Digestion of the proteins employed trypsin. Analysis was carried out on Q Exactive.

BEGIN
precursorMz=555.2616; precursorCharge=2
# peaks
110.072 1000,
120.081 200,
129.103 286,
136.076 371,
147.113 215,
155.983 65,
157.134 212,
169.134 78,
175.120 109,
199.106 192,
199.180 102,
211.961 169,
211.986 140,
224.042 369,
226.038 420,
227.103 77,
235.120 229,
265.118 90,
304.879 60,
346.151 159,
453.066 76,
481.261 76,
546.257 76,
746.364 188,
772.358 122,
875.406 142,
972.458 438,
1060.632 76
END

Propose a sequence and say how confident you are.
HPEYFFNR
Estimated confidence: 0.99

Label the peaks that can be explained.
imm. H	110.072
imm. F	120.081
imm. Y	136.076
y1	175.120
internal-PE-CO	199.106
internal-PE	227.103
b2	235.120
b3-H2O	346.151
p-H2O 2+	546.257
y5	746.364
y6	875.406
y7	972.458

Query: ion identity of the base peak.
The peak at m/z 110.072 belongs to imm. H, i.e. the immonium ion of histidine.